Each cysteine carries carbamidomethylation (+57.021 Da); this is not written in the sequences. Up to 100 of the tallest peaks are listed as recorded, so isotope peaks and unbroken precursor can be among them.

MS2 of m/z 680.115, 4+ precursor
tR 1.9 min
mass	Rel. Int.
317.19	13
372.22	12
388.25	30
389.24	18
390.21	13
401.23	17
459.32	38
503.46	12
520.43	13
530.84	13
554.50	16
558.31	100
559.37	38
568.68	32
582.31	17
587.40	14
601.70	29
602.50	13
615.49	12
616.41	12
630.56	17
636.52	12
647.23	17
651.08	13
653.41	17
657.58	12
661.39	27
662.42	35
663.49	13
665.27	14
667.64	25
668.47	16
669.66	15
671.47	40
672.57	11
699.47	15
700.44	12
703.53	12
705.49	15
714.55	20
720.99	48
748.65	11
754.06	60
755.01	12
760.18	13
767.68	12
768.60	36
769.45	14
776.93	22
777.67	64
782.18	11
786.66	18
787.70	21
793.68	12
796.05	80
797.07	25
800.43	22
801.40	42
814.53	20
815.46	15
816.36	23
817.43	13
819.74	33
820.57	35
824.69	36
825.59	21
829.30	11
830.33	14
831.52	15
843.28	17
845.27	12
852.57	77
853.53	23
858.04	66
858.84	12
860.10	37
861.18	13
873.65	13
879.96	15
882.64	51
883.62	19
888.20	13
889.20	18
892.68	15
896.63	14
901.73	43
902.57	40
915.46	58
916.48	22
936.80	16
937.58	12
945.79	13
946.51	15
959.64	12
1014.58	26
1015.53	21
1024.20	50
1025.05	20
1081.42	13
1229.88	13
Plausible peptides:
1) EM[+15.9949]LPIVDKPM[+15.9949]IQYIVDEIVAAGIK | high, 99%
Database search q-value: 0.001 | Stretches of unproven order: E1-P9, M10-Q12, I23-K24
Labelled peaks:
- y3, 317.19
- y4, 388.25
- y5, 459.32
- y6, 558.31
- y7, 671.47
- y8, 800.43
- y9, 915.46
- y10, 1014.58
- b9(2+), 520.43
- b12(2+), 714.55
- b13(2+), 796.05
- b14(2+), 852.57
- b15(2+), 901.73
- b16(2+), 959.64
- b17(2+), 1024.20
- b22(2+), 1229.88
- y7-18, 653.41
- b5-18, 582.31
- y6 iso1, 559.37
- y7 iso1, 672.57
- y9 iso1, 916.48
- y10 iso1, 1015.53

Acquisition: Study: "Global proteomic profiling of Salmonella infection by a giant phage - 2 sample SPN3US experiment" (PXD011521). Digestion of the proteins employed trypsin. Spectra were acquired on LTQ Orbitrap Velos. Low-resolution MS/MS; allow 0.5 m/z on fragment masses.